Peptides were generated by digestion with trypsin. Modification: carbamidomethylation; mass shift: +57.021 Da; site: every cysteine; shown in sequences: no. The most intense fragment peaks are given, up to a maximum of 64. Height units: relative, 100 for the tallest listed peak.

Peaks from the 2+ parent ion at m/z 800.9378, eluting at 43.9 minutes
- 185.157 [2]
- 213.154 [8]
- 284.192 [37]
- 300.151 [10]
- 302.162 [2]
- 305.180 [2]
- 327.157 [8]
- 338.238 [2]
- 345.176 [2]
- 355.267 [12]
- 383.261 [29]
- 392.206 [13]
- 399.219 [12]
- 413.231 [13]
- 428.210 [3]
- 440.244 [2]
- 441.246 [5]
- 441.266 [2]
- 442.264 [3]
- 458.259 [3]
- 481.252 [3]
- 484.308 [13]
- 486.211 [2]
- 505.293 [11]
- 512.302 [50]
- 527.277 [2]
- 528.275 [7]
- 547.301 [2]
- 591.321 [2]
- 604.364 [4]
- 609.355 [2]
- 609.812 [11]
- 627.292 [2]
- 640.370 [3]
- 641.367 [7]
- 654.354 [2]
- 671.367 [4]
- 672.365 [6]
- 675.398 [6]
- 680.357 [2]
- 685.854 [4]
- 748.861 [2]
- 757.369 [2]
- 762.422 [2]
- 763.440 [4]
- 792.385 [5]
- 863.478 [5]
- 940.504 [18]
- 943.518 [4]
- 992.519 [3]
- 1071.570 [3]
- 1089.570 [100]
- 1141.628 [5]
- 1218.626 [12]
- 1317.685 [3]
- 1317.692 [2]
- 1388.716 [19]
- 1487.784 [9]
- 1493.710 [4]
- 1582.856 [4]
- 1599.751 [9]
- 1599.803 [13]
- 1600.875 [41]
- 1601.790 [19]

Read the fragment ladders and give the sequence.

Given a precursor m/z of 800.9378 and a charge of 2+, the neutral mass equals 1599.861 Da.

y ions in order from the C-terminus, measured from water plus a proton (19.018):
y 305.180: +286.162 = residues not identified by this step
y 392.206: +87.026 = S
y 505.293: +113.087 = L/I
y 604.364: +99.071 = V
y 675.398: +71.034 = A
y 762.422: +87.024 = S
y 863.478: +101.056 = T
y 992.519: +129.041 = E
y 1089.570: +97.051 = P
y 1218.626: +129.056 = E
y 1317.692: +99.066 = V
y 1388.716: +71.024 = A
y 1487.784: +99.068 = V
End of the y ladder to MH+: 113.08 = L/I

b series, N-terminal residue first, counted from a proton (1.007):
b2 213.154: +212.147 = a gap that may be L/I + V (this step gives no order)
b3 284.192: +71.038 = A
b4 383.261: +99.069 = V
b5 512.302: +129.041 = E
b6 609.355: +97.053 = P

These steps get as far as LVAVEPETSAVLS[286.162 Da], leaving the gaps open. Read L as L or I.

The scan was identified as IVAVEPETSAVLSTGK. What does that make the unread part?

- TGK: calculated 286.164, observed 286.162
The peptide's calculated mass is 1599.872 Da.

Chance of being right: 99%
Fragment assignments:
y3: 305.180
y4: 392.206
y5: 505.293
y6: 604.364
y7: 675.398
y8: 762.422
y9: 863.478
y10: 992.519
y11: 1089.570
y12: 1218.626
y12^2: 609.812
y13: 1317.692
y14: 1388.716
y15: 1487.784
b2: 213.154
b3: 284.192
b4: 383.261
b5: 512.302
b6: 609.355
y11-H2O: 1071.570
y14-H2O^2: 685.854
a4: 355.267
a5: 484.308
precursor: 1600.875
internal-AVE: 300.151
internal-VAVE: 399.219